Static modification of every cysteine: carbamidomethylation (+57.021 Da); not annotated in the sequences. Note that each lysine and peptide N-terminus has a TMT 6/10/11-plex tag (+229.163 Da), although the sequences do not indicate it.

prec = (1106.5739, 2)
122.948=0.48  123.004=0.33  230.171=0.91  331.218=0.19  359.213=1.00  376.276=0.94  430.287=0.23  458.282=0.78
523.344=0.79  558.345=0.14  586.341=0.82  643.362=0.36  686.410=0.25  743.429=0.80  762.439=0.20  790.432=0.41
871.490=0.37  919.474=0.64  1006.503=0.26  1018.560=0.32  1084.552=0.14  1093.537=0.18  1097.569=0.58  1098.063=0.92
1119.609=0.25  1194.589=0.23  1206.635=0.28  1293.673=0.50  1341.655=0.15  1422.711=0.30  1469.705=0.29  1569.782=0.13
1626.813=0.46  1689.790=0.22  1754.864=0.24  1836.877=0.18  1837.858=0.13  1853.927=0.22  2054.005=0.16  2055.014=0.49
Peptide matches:
#1 EVQGFESSTFQGYFK [confident]
Molecular formula: C97[13C]8H152N20[15N]2O30 | Monoisotopic mass: 2211.1254 Da | Explained intensity: 89% | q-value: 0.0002 | Protein: Gelsolin (Gsn, Q68FP1) | Residues: 146-160 | Measured neutral mass: 2211.133 Da
Explained peaks: 376.276 (y1+) | 523.344 (y2+) | 686.410 (y3+) | 743.429 (y4+) | 871.490 (y5+) | 1018.560 (y6+) | 1119.609 (y7+) | 1206.635 (y8+) | 1293.673 (y9+) | 1422.711 (y10+) | 1569.782 (y11+) | 1626.813 (y12+) | 1754.864 (y13+) | 1853.927 (y14+) | 359.213 (b1+) | 458.282 (b2+) | 586.341 (b3+) | 643.362 (b4+) | 790.432 (b5+) | 919.474 (b6+) | 1006.503 (b7+) | 1093.537 (b8+) | 1194.589 (b9+) | 1341.655 (b10+) | 1469.705 (b11+) | 1689.790 (b13+) | 1836.877 (b14+) | 331.218 (a1+) | 430.287 (a2+) | 558.345 (a3+) | 762.439 (a5+) | 1097.569 (p-H2O++) | 1098.063 (p-NH3++) | 230.171 (intact tag)

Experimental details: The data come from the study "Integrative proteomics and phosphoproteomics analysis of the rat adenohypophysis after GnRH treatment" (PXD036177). Species of origin: Rattus norvegicus. Sample details: material: adenohypophysis; multiplexed conditions: negative control and GnRH (gonadorelin) treated. Digestion of the proteins employed trypsin. Acquisition: HCD on Q Exactive HF.